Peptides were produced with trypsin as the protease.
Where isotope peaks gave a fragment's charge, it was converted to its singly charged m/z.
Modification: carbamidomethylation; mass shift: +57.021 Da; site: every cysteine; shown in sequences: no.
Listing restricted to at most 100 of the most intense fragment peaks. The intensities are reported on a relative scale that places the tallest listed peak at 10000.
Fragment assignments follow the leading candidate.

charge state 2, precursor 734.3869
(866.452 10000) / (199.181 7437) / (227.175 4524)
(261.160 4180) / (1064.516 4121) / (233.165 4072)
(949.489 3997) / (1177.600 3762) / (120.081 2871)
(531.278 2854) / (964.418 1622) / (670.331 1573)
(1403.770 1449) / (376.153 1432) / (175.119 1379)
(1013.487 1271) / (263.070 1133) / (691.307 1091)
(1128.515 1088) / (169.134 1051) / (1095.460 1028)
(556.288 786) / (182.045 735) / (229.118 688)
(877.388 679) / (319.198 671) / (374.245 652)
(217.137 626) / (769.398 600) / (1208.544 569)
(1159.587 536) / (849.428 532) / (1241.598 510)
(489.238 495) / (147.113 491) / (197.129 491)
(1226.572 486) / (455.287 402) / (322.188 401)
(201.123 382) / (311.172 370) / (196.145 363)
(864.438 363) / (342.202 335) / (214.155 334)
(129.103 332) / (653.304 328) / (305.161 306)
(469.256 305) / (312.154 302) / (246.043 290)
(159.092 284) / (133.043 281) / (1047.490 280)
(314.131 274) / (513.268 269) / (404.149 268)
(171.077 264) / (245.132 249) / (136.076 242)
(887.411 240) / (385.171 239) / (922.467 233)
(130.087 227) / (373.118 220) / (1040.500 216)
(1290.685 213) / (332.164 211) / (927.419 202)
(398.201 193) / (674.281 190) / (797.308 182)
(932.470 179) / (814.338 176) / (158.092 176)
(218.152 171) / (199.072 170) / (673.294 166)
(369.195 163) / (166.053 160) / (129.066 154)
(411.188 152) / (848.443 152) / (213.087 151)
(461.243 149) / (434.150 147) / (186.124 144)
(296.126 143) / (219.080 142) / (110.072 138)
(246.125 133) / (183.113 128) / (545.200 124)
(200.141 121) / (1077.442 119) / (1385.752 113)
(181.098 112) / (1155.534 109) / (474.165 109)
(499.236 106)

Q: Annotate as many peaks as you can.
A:
m/z 120.081: F immonium
m/z 158.092: y1-NH3
m/z 169.134: internal-PV-CO
m/z 175.119: y1
m/z 197.129: internal-PV
m/z 199.181: a2
m/z 201.123: internal-ID-CO
m/z 227.175: b2
m/z 229.118: internal-ID
m/z 263.070: internal-DM[+15.9949]
m/z 305.161: y2-NH3
m/z 311.172: internal-PVN
m/z 322.188: y2
m/z 342.202: internal-IID
m/z 376.153: internal-IDM[+15.9949]
m/z 398.201: internal-PVNS
m/z 455.287: b4
m/z 469.256: y3
m/z 489.238: internal-IIDM[+15.9949]
m/z 556.288: y4
m/z 653.304: y5-NH3
m/z 670.331: y5
m/z 769.398: y6
m/z 848.443: y7-H2O
m/z 849.428: y7-NH3
m/z 866.452: y7
m/z 949.489: y8-CH4SO
m/z 1013.487: y8
m/z 1064.516: y9-CH4SO
m/z 1128.515: y9
m/z 1177.600: y10-CH4SO
m/z 1241.598: y10
m/z 1290.685: y11-CH4SO

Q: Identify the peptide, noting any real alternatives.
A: LIIDM[+15.9949]PVNSFFR, 99%

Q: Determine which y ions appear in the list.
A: y1, y2, y3, y4, y5, y6, y7, y8, y9 and y10.

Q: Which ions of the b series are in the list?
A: b2 and b4.

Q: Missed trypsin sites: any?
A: None were missed.

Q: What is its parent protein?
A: Uncharacterized protein LOC118264341 (LOC118264341, A0A9R0E8C0, Spodoptera frugiperda), residues 526 to 537; number of other genes with the same peptide: 1.